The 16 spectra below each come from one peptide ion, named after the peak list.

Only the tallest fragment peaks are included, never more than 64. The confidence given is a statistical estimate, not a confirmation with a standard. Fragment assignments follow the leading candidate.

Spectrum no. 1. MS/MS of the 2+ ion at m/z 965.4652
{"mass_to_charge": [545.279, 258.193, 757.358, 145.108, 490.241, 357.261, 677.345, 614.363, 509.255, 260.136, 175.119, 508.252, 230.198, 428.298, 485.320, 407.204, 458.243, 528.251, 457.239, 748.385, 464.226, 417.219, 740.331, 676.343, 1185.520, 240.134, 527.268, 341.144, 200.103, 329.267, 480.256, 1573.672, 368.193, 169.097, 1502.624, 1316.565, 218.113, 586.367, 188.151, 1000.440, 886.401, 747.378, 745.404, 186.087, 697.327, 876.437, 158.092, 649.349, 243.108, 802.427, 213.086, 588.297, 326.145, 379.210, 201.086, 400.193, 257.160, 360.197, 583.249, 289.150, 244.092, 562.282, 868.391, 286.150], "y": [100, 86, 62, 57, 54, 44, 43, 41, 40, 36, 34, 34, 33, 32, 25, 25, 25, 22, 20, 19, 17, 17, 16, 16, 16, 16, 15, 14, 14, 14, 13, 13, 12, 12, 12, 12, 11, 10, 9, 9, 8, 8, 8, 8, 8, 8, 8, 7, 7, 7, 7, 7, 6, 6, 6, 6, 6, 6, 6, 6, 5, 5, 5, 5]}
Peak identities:
whole tag: 145.108
y1-NH3: 158.092
y1: 175.119
internal-GQ: 186.087
internal-PD: 213.086
a1: 230.198
internal-QN: 243.108
internal-NE: 244.092
b1: 258.193
y2-NH3: 286.150
a2: 329.267
internal-NEP: 341.144
b2: 357.261
y3: 360.197
y4-NH3: 400.193
y4: 417.219
b3: 428.298
b4: 485.320
y5-NH3: 528.251
y5: 545.279
internal-PDQGGQ: 583.249
a5: 586.367
b5: 614.363
y7-NH3: 740.331
b6: 745.404
y7: 757.358
b7: 802.427
y8-H2O: 868.391
y8: 886.401
y9: 1000.440
y11: 1185.520
y12: 1316.565
y14: 1502.624
y15: 1573.672
Matches:
* [+144.1021]-LVAGEMGQNEPDQGGQR, probability 0.99

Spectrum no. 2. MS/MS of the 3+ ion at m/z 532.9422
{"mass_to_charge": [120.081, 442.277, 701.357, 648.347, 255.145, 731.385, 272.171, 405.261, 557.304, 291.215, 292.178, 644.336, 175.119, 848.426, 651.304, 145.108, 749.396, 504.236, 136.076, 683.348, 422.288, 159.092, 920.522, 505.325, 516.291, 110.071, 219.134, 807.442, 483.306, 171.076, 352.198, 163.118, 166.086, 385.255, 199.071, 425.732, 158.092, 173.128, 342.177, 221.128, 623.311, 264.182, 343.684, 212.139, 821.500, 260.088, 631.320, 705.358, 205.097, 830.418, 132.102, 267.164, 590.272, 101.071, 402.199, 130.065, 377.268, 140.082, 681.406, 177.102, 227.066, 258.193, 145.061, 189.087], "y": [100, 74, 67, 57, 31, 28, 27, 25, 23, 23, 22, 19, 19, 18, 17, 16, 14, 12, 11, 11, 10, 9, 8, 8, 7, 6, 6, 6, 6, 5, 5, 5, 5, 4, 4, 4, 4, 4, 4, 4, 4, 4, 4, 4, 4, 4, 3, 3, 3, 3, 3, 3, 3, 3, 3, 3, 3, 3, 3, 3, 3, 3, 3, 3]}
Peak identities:
imm Q: 101.071
imm F: 120.081
internal-GS: 145.061
whole tag: 145.108
y1-NH3: 158.092
y1: 175.119
internal-FG-CO: 177.102
internal-FG: 205.097
y2-NH3: 255.145
internal-GSD: 260.088
a1: 264.182
y2: 272.171
b1: 292.178
y7-H2O 2+: 342.177
a2: 377.268
y3: 385.255
b2: 405.261
y4: 442.277
a3: 505.325
b3-NH3: 516.291
y5: 557.304
b4-NH3: 631.320
y6: 644.336
b4: 648.347
y7-H2O: 683.348
y7: 701.357
b5-H2O: 731.385
b5: 749.396
y8-H2O: 830.418
y8: 848.426
Matches:
* [+144.1021]-FLQDTFGSDGLPR, probability 0.99

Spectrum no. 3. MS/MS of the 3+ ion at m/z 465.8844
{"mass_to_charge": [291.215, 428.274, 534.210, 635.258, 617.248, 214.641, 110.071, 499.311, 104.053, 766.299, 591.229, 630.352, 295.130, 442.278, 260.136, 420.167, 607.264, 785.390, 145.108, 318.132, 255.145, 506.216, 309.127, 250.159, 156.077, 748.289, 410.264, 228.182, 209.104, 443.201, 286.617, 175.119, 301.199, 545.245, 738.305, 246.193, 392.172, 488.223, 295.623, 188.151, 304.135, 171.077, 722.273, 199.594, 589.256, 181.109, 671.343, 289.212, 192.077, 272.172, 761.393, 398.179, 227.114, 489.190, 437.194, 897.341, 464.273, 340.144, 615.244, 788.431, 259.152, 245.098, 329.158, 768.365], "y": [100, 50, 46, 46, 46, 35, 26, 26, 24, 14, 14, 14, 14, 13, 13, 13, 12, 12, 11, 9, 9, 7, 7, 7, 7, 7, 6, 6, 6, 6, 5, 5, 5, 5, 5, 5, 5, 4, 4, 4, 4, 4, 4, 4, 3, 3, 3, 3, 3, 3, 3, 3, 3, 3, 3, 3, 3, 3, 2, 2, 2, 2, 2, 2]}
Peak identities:
imm M: 104.053
imm H: 110.071
whole tag: 145.108
internal-AH-CO: 181.109
internal-AH: 209.104
y2 2+: 214.641
y3 2+: 250.159
b1: 260.136
y1: 291.215
internal-MAH: 340.144
a2: 392.172
y2-H2O: 410.264
b2: 420.167
y2: 428.274
y3: 499.311
a3: 506.216
b3: 534.210
a4: 607.264
b4-H2O: 617.248
y4: 630.352
b4: 635.258
a5: 738.305
b5-H2O: 748.289
y5: 761.393
b5: 766.299
b6: 897.341
Matches:
* [+144.1021]-DC[+57.0215]NTMMAHK[+144.1021], probability 0.99

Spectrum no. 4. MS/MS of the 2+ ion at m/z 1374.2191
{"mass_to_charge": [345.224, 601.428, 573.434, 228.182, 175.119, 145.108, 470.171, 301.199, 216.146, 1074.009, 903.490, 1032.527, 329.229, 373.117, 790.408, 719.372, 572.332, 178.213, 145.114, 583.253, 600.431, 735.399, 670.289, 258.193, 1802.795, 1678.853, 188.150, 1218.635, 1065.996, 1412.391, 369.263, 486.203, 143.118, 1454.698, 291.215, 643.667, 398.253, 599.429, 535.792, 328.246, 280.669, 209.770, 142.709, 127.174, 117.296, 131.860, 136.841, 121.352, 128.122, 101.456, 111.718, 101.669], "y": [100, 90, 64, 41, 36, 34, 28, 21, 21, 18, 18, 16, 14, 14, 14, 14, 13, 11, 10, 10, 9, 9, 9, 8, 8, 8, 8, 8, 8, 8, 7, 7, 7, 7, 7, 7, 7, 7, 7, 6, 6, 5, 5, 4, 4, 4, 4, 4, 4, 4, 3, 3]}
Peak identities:
whole tag: 145.108
y1: 175.119
a1: 188.150
b1: 216.146
b2: 329.229
y3: 345.224
internal-PC[+57.0215]D: 373.117
internal-PPC[+57.0215]D: 470.171
internal-PC[+57.0215]DL: 486.203
a3: 573.434
internal-PPC[+57.0215]DL: 583.253
b3: 601.428
internal-PPC[+57.0215]DLS: 670.289
y7: 719.372
y8: 790.408
y9: 903.490
y10: 1032.527
y20 2+: 1074.009
y12: 1218.635
Matches:
* [+144.1021]-ALK[+144.1021]PPC[+57.0215]DLSMQSVEIAGTTDGIR, probability 0.90

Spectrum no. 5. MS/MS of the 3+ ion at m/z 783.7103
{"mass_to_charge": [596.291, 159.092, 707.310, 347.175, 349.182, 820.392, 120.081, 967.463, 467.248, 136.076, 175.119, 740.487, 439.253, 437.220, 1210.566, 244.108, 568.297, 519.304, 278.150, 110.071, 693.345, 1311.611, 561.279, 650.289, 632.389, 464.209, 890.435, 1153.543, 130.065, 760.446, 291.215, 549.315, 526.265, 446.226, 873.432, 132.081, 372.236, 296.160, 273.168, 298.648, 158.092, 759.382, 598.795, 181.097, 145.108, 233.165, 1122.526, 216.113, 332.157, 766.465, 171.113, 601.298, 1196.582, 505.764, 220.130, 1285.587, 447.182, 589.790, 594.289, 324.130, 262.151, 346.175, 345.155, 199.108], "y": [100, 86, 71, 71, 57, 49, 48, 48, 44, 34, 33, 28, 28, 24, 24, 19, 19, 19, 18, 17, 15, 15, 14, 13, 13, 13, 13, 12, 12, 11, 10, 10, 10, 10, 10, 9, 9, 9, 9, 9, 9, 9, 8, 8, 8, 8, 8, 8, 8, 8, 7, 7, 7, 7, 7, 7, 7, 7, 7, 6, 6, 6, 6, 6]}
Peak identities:
imm H: 110.071
imm F: 120.081
whole tag: 145.108
y1-NH3: 158.092
imm W: 159.092
internal-LG: 171.113
y1: 175.119
internal-PT-H2O: 181.097
internal-PT: 199.108
internal-GW-CO: 216.113
internal-GW: 244.108
y2: 262.151
b1: 273.168
internal-PPT-H2O: 278.150
internal-PPT: 296.160
b4 2+: 298.648
internal-GHE: 324.130
y3-NH3: 332.157
y6-H2O 2+: 345.155
internal-PTF: 346.175
b5 2+: 347.175
y3: 349.182
b7-H2O 2+: 437.220
a3: 439.253
b7 2+: 446.226
y4-NH3: 447.182
y4: 464.209
b3: 467.248
b9-H2O 2+: 561.279
a4: 568.297
b10-H2O 2+: 589.790
b4: 596.291
b10 2+: 598.795
internal-PPTFTG: 601.298
y5: 650.289
b5: 693.345
y6: 707.310
y7: 820.392
b7-H2O: 873.432
y8: 967.463
b9-NH3: 1122.526
y9: 1153.543
b10: 1196.582
y10: 1210.566
y11: 1311.611
Matches:
* [+144.1021]-QGHEPPTFTGWFLGWDSSR, probability 0.99

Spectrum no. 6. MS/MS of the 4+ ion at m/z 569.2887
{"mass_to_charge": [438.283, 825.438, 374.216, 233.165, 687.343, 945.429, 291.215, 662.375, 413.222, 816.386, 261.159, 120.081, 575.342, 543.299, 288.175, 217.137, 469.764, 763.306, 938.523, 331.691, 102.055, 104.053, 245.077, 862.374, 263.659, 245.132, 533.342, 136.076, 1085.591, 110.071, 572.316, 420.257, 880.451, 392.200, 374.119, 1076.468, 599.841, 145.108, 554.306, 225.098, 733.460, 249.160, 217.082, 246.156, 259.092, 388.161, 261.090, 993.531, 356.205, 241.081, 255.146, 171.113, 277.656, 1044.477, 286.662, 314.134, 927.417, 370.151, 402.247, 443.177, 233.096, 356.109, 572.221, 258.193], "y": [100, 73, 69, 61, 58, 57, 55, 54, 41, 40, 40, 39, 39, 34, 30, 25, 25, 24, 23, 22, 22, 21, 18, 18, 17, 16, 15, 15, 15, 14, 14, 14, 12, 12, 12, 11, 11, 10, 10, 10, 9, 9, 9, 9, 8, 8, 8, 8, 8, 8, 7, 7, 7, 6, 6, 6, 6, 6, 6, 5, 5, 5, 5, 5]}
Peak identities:
imm E: 102.055
imm M: 104.053
imm H: 110.071
imm F: 120.081
imm Y: 136.076
whole tag: 145.108
internal-TD: 217.082
internal-ML-CO: 217.137
internal-SH: 225.098
internal-EM-CO: 233.096
internal-LF-CO: 233.165
internal-EE-H2O: 241.081
internal-DE: 245.077
internal-ML: 245.132
b1: 246.156
internal-EE: 259.092
internal-EM: 261.090
internal-LF: 261.159
y3 2+: 288.175
y1: 291.215
internal-PTD: 314.134
y4 2+: 331.691
internal-DEE-H2O: 356.109
b2-H2O: 356.205
internal-YSH-H2O: 370.151
internal-DEE: 374.119
b2: 374.216
internal-YSH: 388.161
internal-MLF: 392.200
y5 2+: 413.222
y2: 438.283
internal-PTDE: 443.177
y6 2+: 469.764
y7 2+: 543.299
b4-H2O: 554.306
internal-PTDEE: 572.221
b4: 572.316
y3: 575.342
y8 2+: 599.841
y4: 662.375
b5: 687.343
b6: 816.386
y5: 825.438
b7-H2O: 927.417
y6: 938.523
b7: 945.429
b8: 1076.468
y7: 1085.591
Matches:
* [+144.1021]-TQPTDEEMLFIYSHFK[+144.1021], probability 0.99

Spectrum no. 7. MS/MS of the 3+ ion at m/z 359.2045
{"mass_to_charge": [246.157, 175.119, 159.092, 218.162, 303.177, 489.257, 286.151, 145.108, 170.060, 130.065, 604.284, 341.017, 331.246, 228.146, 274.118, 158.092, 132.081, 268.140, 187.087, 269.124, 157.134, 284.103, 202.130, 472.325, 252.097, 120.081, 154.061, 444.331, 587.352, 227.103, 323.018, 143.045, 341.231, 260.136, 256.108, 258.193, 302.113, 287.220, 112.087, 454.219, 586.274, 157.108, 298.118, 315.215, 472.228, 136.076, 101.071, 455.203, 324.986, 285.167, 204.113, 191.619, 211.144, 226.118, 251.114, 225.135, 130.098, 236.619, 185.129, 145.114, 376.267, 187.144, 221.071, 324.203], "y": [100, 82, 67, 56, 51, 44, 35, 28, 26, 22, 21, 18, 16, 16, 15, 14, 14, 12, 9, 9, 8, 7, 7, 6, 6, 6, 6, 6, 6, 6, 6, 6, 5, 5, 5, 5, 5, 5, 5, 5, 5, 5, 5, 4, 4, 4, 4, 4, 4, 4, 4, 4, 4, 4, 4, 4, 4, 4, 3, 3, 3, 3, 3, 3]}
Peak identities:
imm Q: 101.071
imm R-NH3: 112.087
whole tag: 145.108
y1-H2O: 157.108
y1-NH3: 158.092
imm W: 159.092
y1: 175.119
a1: 218.162
y3-NH3 2+: 236.619
b1: 246.157
internal-DW-CO: 274.118
y2-H2O: 285.167
y2-NH3: 286.151
internal-DW: 302.113
y2: 303.177
a2: 331.246
b2-H2O: 341.231
a3: 444.331
y3-NH3: 472.228
b3: 472.325
y3: 489.257
y4-H2O: 586.274
b4: 587.352
y4: 604.284
Matches:
* [+144.1021]-TLIDWQR, probability 0.95

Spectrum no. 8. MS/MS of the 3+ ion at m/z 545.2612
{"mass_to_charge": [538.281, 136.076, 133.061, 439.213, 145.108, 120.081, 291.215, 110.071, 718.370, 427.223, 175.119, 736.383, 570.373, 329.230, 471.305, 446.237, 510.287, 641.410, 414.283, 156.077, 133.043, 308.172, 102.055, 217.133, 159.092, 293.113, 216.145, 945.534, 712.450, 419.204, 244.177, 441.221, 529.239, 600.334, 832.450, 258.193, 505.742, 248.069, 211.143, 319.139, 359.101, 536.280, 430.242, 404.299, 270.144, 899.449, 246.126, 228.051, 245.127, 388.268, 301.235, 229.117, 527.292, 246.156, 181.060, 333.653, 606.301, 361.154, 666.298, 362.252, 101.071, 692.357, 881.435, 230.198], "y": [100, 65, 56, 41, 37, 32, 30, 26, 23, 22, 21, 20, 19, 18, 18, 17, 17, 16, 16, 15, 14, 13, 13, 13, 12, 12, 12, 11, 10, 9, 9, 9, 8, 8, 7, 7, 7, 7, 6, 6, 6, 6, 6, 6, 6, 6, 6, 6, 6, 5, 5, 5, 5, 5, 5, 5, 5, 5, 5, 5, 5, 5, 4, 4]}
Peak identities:
imm E: 102.055
imm C(cam): 133.043
y1: 133.061
imm Y: 136.076
whole tag: 145.108
y2-NH3: 229.117
b1: 308.172
internal-SC[+57.0215]L: 361.154
b2: 439.213
a3: 510.287
b3: 538.281
y5: 606.301
b5-H2O: 718.370
b5: 736.383
b6-H2O: 881.435
b6: 899.449
Matches:
* [+144.1021]-YMVPTYESC[+57.0215]LLN, probability 0.99

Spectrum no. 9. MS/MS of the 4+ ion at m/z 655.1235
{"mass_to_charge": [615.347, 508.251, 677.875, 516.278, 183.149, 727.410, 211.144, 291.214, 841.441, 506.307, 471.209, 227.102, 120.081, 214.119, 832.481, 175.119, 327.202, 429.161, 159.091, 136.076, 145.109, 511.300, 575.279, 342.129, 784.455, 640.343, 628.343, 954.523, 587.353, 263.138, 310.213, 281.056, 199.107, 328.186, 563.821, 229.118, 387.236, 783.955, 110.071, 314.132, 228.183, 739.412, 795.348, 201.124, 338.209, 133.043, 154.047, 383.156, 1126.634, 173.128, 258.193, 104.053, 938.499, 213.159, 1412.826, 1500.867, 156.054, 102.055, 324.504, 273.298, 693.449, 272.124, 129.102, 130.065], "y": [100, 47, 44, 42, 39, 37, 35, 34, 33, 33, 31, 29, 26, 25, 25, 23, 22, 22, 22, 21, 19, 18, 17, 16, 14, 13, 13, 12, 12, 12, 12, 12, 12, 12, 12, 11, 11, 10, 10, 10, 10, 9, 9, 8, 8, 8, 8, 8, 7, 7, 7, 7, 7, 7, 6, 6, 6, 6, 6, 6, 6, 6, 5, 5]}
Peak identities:
imm E: 102.055
imm Y: 136.076
whole tag: 145.109
internal-LP-CO: 183.149
internal-PE-CO: 199.107
internal-EV-CO: 201.124
internal-LP: 211.144
internal-LV: 213.159
internal-PE: 227.102
internal-EV: 229.118
b1: 258.193
y1: 291.214
internal-PLV: 310.213
internal-VVE: 328.186
b2: 387.236
y6 2+: 506.307
y3: 511.300
b3: 516.278
y7 2+: 563.821
a4: 587.353
b4: 615.347
y8 2+: 628.343
y4: 640.343
y9 2+: 677.875
y10 2+: 727.410
y5: 739.412
y11 2+: 783.955
y11 2+ isotope: 784.455
y12 2+: 832.481
b6: 841.441
b7: 954.523
y7: 1126.634
Matches:
* [+144.1021]-IEEVPELPLVVEDK[+144.1021]VEGYK[+144.1021], probability 0.99

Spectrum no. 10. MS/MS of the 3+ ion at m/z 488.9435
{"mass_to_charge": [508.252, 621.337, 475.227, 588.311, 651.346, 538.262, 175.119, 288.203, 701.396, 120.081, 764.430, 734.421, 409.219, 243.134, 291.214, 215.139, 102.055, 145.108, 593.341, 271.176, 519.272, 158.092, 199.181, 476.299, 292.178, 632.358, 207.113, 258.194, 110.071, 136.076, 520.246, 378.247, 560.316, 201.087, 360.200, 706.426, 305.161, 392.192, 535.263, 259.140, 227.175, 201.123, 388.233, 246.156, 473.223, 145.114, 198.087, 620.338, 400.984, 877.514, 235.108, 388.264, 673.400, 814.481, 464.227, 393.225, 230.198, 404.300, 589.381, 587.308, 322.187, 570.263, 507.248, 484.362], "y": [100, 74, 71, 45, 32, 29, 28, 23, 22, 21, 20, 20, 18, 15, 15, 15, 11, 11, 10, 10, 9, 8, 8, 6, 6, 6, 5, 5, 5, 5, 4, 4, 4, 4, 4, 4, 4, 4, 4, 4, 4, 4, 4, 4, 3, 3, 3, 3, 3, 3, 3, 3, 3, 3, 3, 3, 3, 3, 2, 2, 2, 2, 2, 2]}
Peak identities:
imm E: 102.055
imm F: 120.081
whole tag: 145.108
y1-NH3: 158.092
y1: 175.119
internal-LL-CO: 199.181
internal-SF-CO: 207.113
internal-LE-CO: 215.139
internal-LL: 227.175
internal-SF: 235.108
internal-LE: 243.134
b1: 246.156
y2-NH3: 305.161
y2: 322.187
b2: 360.200
y3-NH3: 392.192
y3: 409.219
b3: 475.227
y4-H2O: 520.246
y4: 538.262
a4: 560.316
b4: 588.311
y5: 651.346
a5: 673.400
b5: 701.396
y6: 764.430
b6: 814.481
y7: 877.514
Matches:
* [+144.1021]-TNDLLLLESFR, probability 0.99

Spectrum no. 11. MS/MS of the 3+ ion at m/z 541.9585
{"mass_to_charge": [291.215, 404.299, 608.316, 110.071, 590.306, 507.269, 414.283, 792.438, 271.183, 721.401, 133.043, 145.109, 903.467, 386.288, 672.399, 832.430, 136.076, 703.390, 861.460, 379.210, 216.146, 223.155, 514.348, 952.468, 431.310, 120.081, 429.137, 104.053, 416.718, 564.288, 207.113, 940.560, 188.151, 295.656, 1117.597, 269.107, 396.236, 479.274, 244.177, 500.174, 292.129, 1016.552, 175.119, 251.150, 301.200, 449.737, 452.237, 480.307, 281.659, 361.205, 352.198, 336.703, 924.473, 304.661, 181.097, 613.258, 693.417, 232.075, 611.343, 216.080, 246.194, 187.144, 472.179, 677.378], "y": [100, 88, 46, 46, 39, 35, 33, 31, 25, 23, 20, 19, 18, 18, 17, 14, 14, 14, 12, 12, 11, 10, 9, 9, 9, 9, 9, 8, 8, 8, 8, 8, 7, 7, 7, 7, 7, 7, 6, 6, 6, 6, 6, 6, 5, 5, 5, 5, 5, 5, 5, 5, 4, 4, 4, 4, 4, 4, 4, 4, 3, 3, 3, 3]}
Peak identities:
imm M: 104.053
imm H: 110.071
imm C(cam): 133.043
imm Y: 136.076
whole tag: 145.109
a1: 188.151
b1: 216.146
internal-HI-CO: 223.155
internal-AC[+57.0215]: 232.075
internal-HI: 251.150
internal-MH: 269.107
y3 2+: 271.183
y1: 291.215
internal-YQ: 292.129
y4 2+: 336.703
b2: 379.210
y2-H2O: 386.288
y2: 404.299
y5 2+: 416.718
internal-C[+57.0215]MH: 429.137
y6 2+: 452.237
a3: 479.274
internal-AC[+57.0215]MH: 500.174
b3: 507.269
b4-H2O: 590.306
b4: 608.316
y4: 672.399
b5-H2O: 703.390
b5: 721.401
b6: 792.438
y5: 832.430
y6: 903.467
a7: 924.473
b7: 952.468
y7: 1016.552
y8: 1117.597
Matches:
* [+144.1021]-AYQTLAC[+57.0215]MHIK[+144.1021], probability 0.99

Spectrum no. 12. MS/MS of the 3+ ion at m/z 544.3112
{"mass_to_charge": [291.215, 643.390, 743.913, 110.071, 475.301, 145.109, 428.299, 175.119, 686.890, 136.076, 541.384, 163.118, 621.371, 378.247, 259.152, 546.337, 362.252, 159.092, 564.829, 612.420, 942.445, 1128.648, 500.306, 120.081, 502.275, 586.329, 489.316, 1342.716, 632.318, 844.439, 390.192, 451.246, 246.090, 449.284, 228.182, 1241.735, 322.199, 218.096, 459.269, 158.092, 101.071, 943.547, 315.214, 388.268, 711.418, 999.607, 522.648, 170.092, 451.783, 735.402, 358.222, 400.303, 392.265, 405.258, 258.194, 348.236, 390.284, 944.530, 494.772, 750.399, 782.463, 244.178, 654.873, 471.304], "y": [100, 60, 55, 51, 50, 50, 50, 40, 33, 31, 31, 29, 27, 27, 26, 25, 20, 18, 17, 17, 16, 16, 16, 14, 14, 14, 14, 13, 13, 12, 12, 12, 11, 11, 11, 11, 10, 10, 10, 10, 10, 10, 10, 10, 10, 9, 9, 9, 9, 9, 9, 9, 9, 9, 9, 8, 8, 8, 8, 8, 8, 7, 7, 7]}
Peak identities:
whole tag: 145.109
b1: 259.152
y1: 291.215
y5 2+: 322.199
y2: 362.252
b2: 390.192
y3: 449.284
b7 2+: 494.772
y8 2+: 500.306
y4: 546.337
y9 2+: 564.829
y10 2+: 621.371
b4: 632.318
y5: 643.390
y11 2+: 686.890
y6-NH3: 782.463
y8: 999.607
y9: 1128.648
y10: 1241.735
Matches:
* [+144.1021]-NMLETVRPPSAK[+144.1021], probability 0.99

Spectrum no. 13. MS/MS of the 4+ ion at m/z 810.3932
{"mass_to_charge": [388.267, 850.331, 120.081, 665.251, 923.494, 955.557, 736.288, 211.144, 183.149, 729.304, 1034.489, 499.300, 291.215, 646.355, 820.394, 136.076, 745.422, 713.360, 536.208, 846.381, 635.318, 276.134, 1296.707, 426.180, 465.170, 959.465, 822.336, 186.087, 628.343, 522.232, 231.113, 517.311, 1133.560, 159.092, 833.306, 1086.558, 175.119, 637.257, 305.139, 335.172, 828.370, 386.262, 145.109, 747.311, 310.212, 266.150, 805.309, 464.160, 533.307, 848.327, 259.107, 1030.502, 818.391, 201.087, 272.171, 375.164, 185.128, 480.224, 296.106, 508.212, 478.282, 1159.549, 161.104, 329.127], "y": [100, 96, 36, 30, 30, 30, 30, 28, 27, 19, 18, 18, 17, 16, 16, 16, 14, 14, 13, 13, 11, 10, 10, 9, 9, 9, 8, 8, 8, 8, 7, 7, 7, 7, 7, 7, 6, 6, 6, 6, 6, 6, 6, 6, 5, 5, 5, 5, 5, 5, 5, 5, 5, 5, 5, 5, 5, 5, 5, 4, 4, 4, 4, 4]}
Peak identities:
imm F: 120.081
imm Y: 136.076
whole tag: 145.109
internal-PL-CO: 183.149
internal-LA: 185.128
internal-AN: 186.087
internal-AE: 201.087
internal-PL: 211.144
internal-PPA: 266.150
internal-FQ: 276.134
y1: 291.215
b1: 305.139
internal-PLV: 310.212
internal-PAC[+57.0215]: 329.127
y2: 388.267
internal-PPAC[+57.0215]: 426.180
b2: 465.170
y7 2+: 478.282
y3-H2O: 499.300
a3: 508.212
y3: 517.311
y8-H2O 2+: 533.307
b3: 536.208
y4-H2O: 628.343
a4: 637.257
y4: 646.355
b4: 665.251
b5: 736.288
y5: 745.422
a6: 822.336
b6-NH3: 833.306
b6: 850.331
y7: 955.557
Matches:
* [+144.1021]-C[+57.0215]C[+57.0215]AEANPPAC[+57.0215]YGTVLAEFQPLVEEPK[+144.1021], probability 0.90

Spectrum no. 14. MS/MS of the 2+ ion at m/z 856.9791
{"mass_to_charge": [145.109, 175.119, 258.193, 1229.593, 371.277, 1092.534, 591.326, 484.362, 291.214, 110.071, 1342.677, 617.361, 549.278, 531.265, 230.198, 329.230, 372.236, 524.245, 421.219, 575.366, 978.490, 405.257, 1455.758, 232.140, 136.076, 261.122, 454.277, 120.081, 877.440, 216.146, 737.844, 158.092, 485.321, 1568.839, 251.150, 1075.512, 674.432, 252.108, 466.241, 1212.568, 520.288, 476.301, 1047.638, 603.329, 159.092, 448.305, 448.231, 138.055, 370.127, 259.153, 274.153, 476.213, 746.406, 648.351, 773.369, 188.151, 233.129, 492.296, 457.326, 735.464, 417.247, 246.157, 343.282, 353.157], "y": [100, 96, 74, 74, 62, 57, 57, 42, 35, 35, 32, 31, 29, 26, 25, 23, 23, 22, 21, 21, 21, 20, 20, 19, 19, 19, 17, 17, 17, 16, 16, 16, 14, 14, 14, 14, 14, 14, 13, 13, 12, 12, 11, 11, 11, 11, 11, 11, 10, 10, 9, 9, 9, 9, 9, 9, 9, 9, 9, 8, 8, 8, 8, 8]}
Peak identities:
imm H: 110.071
whole tag: 145.109
y1-NH3: 158.092
y1: 175.119
a1: 230.198
internal-LH: 251.150
internal-HN: 252.108
b1: 258.193
a2: 343.282
internal-HNT: 353.157
b2: 371.277
y3: 417.247
internal-LHNT: 466.241
b3: 484.362
y5: 617.361
b5: 735.464
y6: 746.406
y7: 877.440
y8: 978.490
y9-NH3: 1075.512
y9: 1092.534
y10-NH3: 1212.568
y10: 1229.593
y11: 1342.677
y12: 1455.758
Matches:
* [+144.1021]-IILHNTMESLLER, probability 0.99

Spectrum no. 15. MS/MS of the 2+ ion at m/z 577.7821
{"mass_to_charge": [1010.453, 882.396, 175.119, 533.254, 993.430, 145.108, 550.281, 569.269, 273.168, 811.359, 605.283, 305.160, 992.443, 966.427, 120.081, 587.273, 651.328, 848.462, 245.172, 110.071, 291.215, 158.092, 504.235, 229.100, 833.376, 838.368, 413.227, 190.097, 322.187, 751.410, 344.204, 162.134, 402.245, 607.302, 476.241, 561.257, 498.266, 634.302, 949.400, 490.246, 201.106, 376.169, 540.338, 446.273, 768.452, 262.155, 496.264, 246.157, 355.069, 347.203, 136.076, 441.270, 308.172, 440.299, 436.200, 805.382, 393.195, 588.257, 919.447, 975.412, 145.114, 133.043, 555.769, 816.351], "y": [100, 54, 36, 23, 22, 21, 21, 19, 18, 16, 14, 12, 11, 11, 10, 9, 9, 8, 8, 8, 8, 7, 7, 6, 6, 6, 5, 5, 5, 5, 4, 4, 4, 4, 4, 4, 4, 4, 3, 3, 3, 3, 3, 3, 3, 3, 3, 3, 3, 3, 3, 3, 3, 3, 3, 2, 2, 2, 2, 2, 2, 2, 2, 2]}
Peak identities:
imm F: 120.081
imm C(cam): 133.043
whole tag: 145.108
y1-NH3: 158.092
y1: 175.119
internal-PM-CO: 201.106
internal-PM: 229.100
a1: 245.172
b1: 273.168
y2-NH3: 305.160
y2: 322.187
b2: 344.204
internal-PMF: 376.169
y3-NH3: 436.200
a3: 476.241
b3: 504.235
y4-NH3: 533.254
y4: 550.281
p-NH3 2+: 569.269
b4-H2O: 587.273
b4-NH3: 588.257
b4: 605.283
y5-NH3: 634.302
y5: 651.328
a6: 805.382
y6: 811.359
b6-NH3: 816.351
b6: 833.376
y7: 882.396
Matches:
* [+144.1021]-QAC[+57.0215]TPMFR, probability 0.99

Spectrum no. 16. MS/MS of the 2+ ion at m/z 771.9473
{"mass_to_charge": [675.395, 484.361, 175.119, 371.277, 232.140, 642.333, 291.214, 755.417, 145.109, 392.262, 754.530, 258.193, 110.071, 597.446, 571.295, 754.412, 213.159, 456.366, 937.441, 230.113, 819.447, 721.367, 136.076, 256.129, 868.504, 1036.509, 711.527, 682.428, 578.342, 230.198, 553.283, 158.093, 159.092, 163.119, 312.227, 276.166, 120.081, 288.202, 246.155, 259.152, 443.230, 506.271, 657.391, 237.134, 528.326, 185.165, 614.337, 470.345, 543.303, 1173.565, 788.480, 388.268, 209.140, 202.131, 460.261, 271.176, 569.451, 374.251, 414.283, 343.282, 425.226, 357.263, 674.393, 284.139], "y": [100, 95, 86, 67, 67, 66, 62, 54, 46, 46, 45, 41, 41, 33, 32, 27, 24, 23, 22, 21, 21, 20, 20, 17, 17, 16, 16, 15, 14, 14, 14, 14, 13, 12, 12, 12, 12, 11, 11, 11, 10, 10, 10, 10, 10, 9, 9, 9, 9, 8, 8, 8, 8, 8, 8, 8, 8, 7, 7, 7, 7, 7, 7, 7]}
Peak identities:
whole tag: 145.109
imm W: 159.092
b1: 202.131
b2: 259.152
y1: 291.214
y2-H2O: 374.251
y2: 392.262
b4-H2O: 425.226
a5: 543.303
b5-H2O: 553.283
b5: 571.295
y3: 578.342
a6: 614.337
b6: 642.333
y4: 675.395
b7: 755.417
y5: 788.480
b8: 868.504
Matches:
* [+144.1021]-GGPSQALIPWTK[+144.1021], probability 0.99

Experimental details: Species: Mus musculus. The sample: material: sperm; itraq mix: Cmtm4 knockout and wild type. Enzyme used for proteolysis: trypsin. Mass spectrometer: Q Exactive.